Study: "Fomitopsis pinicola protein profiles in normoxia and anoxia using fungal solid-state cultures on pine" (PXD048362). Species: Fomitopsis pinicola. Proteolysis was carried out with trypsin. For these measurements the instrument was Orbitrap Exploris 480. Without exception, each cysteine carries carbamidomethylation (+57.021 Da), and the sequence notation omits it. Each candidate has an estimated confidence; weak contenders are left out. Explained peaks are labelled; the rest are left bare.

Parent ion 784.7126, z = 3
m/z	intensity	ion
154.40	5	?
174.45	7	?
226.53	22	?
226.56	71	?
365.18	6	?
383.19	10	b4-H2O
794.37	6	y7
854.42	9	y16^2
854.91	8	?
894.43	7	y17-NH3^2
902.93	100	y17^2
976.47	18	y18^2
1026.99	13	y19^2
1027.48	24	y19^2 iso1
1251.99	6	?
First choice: EGLTFPAQTRPSSGEGFSEAQR
Estimated probability: 0.60
Lower-ranked matches: none in contention
Precursor neutral mass: 2351.116 Da